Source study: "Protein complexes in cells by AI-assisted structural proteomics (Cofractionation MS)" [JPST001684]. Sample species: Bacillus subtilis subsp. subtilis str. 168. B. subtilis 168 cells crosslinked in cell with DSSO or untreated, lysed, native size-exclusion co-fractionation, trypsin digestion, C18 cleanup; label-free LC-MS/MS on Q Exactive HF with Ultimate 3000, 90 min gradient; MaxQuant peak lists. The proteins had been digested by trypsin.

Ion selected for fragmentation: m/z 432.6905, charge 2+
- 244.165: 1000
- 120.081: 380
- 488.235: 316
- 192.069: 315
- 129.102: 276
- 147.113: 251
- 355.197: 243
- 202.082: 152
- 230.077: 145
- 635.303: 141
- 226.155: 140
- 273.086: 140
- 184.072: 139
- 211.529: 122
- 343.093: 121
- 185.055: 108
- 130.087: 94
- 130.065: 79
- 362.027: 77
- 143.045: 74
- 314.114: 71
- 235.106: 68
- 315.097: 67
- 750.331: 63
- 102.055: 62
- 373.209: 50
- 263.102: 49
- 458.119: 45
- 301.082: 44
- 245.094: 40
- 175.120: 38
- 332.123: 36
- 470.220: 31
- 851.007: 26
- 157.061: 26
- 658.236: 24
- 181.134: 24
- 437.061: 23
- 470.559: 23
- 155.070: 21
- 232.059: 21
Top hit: NDFDEPK [0.99]
PTMs: none; Precursor mass error: +0.4 ppm; Bonds covered: 6 of 6; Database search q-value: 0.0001; Protein match: Uncharacterized protein YceH (yceH, O34833); Organism: Bacillus subtilis; Precursor neutral mass: 863.366 Da; Residues whose order the peaks leave open: none
Ions assigned:
244.165	y2
120.081	F immonium
488.235	y4
129.102	y1-H2O
147.113	y1
355.197	y3-H2O
202.082	a2
230.077	b2
635.303	y5
226.155	y2-H2O
130.087	y1-NH3
235.106	int(DF-CO)
750.331	y6
102.055	E immonium
373.209	y3
263.102	int(DF)
470.220	y4-H2O